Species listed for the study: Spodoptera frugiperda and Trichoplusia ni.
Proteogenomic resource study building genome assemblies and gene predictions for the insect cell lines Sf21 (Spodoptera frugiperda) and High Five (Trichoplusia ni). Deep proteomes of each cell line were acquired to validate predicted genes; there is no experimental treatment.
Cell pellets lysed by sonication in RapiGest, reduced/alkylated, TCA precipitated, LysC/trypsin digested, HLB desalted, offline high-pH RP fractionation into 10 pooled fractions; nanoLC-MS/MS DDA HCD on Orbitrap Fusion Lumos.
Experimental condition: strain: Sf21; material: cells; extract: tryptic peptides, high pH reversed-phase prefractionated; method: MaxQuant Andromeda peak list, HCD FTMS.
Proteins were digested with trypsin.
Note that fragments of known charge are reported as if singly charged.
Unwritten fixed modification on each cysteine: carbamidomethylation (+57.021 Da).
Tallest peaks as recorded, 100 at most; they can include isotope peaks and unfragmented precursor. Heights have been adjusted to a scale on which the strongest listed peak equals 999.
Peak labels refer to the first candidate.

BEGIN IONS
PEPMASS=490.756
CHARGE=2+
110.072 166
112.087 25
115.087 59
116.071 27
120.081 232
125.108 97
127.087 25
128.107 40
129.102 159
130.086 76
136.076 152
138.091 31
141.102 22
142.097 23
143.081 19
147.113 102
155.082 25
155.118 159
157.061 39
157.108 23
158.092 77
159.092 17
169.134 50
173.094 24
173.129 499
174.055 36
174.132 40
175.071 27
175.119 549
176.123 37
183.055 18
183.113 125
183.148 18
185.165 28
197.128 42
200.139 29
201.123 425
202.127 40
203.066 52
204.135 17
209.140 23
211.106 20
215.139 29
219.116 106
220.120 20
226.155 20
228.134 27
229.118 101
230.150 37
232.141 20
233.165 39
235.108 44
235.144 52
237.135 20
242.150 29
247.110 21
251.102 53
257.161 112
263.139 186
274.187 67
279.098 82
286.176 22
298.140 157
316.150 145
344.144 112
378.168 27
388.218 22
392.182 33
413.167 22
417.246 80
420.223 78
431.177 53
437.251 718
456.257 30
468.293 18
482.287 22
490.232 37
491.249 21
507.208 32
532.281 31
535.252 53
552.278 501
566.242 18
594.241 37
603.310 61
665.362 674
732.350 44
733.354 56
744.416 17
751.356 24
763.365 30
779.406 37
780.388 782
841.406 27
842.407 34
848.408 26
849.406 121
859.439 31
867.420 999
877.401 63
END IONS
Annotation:
mz,ion
175.12,y1
274.19,y2
437.25,y3
552.28,y4
665.36,y5
780.39,y6
867.42,y7
201.12,b2
316.15,b3
157.11,y1-H2O
158.09,y1-NH3
257.16,y2-NH3
420.22,y3-NH3
535.25,y4-NH3
763.37,y6-NH3
849.41,y7-H2O
183.11,b2-H2O
298.14,b3-H2O
173.13,a2
175.07,internal SD-CO
203.07,internal SD
229.12,internal DI
235.14,internal YV-CO
251.10,internal DY-CO
263.14,internal YV
279.10,internal DY
344.14,internal DID
378.17,internal DYV
392.18,internal IDY
431.18,internal SDID
491.25,internal IDYV
507.21,internal DIDY
112.09,immonium R-NH3
136.08,immonium Y
174.13,a2 isotope
176.12,y1 isotope
202.13,b2 isotope
Call: LSDIDYVR
Certainty: very high, 99%
Modifications: none; Molecular formula: C43H69N11O15; Intensity explained: 72%; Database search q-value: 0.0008